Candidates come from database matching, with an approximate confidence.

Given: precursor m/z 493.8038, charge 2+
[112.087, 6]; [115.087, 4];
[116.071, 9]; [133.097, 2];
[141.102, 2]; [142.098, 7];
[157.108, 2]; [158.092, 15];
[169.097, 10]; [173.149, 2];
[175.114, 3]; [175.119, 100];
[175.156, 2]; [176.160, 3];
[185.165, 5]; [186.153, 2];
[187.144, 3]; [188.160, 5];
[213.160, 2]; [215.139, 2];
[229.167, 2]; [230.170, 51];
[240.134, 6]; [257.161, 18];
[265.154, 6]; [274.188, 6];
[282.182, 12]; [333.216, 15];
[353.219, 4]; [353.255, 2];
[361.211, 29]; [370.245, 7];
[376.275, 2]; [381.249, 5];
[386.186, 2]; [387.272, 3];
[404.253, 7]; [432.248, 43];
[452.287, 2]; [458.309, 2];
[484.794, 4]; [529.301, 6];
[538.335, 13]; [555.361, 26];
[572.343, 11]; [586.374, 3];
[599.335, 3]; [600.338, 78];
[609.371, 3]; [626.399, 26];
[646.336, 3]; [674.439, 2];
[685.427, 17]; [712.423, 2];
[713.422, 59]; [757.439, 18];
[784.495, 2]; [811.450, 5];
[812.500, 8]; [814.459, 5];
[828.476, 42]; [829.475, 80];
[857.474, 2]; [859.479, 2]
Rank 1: [+229.1629]-MAPALVR
Match probability: 0.99
Theoretical neutral mass: 985.5946 Da | Error: -1.5 ppm | Bond coverage: 6 of 6 | Order not shown by the fragments: none
Labelled peaks: 175.119 -> y1 | 600.338 -> b4 | 713.422 -> b5 | 230.170 -> tag ion | 432.248 -> b2 | 361.211 -> b1 | 555.361 -> y5 | 626.399 -> y6 | 257.161 -> y2-NH3 | 685.427 -> a5 | 158.092 -> y1-NH3 | 333.216 -> a1 | 538.335 -> y5-NH3 | 282.182 -> int PAL | 572.343 -> a4 | 169.097 -> int AP | 404.253 -> a2 | 370.245 -> y3-NH3 | 112.087 -> immonium R-NH3 | 274.188 -> y2 | 240.134 -> int APA | 529.301 -> b3 | 381.249 -> int PALV | 185.165 -> int LV-CO | 484.794 -> precursor-H2O 2+ | 353.219 -> int APAL | 609.371 -> y6-NH3 | 387.272 -> y3 | 213.160 -> int LV | 141.102 -> int AP-CO | 157.108 -> y1-H2O | 458.309 -> y4

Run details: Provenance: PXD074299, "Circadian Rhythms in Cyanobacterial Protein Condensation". Taxonomy: Synechococcus elongatus PCC 7942 = FACHB-805. Sample details: strain: PCC 7942; time: dusk; extract: soluble supernatant fraction. The digest was prepared with trypsin. Acquisition details: instrument Orbitrap Fusion Lumos, fragmentation HCD.